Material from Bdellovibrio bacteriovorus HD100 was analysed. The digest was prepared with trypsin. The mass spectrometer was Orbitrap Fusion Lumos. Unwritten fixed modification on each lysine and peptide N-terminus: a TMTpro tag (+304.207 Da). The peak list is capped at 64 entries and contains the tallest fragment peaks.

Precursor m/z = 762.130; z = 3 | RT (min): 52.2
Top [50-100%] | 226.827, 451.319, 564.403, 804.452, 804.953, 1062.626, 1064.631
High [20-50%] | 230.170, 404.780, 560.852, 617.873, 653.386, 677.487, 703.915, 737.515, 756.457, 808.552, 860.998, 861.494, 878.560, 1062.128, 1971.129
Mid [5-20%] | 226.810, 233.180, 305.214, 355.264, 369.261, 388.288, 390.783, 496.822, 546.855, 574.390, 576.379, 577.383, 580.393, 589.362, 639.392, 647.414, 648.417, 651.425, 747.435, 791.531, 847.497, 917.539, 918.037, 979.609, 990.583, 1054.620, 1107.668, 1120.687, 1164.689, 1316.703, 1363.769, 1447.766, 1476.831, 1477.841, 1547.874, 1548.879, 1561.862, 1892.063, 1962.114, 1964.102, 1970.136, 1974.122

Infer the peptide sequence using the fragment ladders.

The neutral mass calculated from the precursor m/z 762.130 and charge 3+ is 2283.368 Da.

Here is the y series, read from the C-terminus and starting from water plus a proton (19.018):
y1 451.319: +432.301 = K(+304.21)
y2 564.403: +113.084 = L/I
y3 677.487: +113.084 = L/I
y4 791.531: +114.044 = N
y5 878.560: +87.029 = S
y6 979.609: +101.049 = T
y(n) 1107.668: +128.059 = a gap that may be Q, or A + G (this step gives no order)
y(n) 1164.689: +57.021 = G
y(n) 1476.831: +312.142 = a gap, not read here
y(n) 1547.874: +71.043 = A
Intact peptide (MH+) less the final y ion: 736.50 = K(+304.21) with the terminal +304.21

The b ladder begins at 1.007 (a proton) and is read from the N-terminus:
b1 737.515: +736.508 = K(+304.21) with the terminal +304.21
b2 808.552: +71.037 = A
b(n) 1120.687: +312.135 = a gap, not read here

Combined: KA[312.135 Da]G[128.059 Da]TSNLLK. These steps give only the mass of each gap. L stands for leucine or isoleucine, which have the same mass.

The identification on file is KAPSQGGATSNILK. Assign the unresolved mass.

PSQ weighs 312.143, for the gap of 312.135.
GA weighs 128.059, for the gap of 128.059.
Calculated mass 2283.373 Da; observed 2283.368 Da.

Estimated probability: 99%
Identified fragments: 451.32 (y(1)), 564.40 (y(2)), 804.95 (b(11)(2+) 13C), 804.45 (b(11)(2+)), 653.39 (b(8)(2+)), 756.46 (prec-17(3+)), 861.49 (b(12)(2+) 13C), 737.52 (b(1)), 560.85 (b(5)(2+)), 404.78 (b(2)(2+)), 808.55 (b(2)), 677.49 (y(3)), 617.87 (b(7)(2+)), 703.92 (b(9)(2+)), 861.00 (b(12)(2+)), 878.56 (y(5)), 747.44 (b(10)(2+)), 1477.84 (y(12) 13C), 305.21 (intact tag), 1476.83 (y(12)), 979.61 (y(6)), 791.53 (y(4)), 369.26 (b(1)(2+)), 918.04 (b(13)(2+) 13C), 496.82 (b(4)(2+)), 589.36 (b(6)(2+)), 917.54 (b(13)(2+)), 1164.69 (y(9)), 1548.88 (y(13) 13C), 1547.87 (y(13)), 1107.67 (y(8)), 1120.69 (b(5))